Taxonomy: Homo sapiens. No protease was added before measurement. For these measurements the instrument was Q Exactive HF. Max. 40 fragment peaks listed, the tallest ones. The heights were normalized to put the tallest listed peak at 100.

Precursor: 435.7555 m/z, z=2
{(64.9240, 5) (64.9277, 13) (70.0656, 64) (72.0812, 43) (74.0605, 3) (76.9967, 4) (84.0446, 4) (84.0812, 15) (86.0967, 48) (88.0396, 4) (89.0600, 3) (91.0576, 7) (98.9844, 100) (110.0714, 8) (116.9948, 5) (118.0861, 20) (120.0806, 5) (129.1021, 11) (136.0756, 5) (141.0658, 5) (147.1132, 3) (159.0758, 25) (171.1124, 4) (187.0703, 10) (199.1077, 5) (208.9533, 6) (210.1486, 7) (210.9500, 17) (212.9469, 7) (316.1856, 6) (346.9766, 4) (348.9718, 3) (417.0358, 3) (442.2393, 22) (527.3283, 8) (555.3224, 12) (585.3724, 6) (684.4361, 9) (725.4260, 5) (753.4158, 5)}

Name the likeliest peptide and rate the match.
DAVRIPTV
Assignment confidence: confident, 99%

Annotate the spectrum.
{"70.0656": "imm P", "72.0812": "imm V", "74.0605": "imm T", "86.0967": "imm L/I", "88.0396": "a1", "118.0861": "y1", "159.0758": "a2", "171.1124": "int AV", "187.0703": "b2", "199.1077": "int PT", "316.1856": "y3", "442.2393": "b4", "527.3283": "a5", "555.3224": "b5", "585.3724": "y5", "684.4361": "y6", "725.4260": "a7", "753.4158": "b7"}

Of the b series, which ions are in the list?
b2, b4, b5 and b7.

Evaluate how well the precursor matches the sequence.
That is an error of -0.7 ppm, since the calculated m/z is 435.7558.

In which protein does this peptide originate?
NHS-like protein 3 (NHSL3, Q9P206), residues 193 to 200.

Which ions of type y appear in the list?
y1, y3, y5 and y6.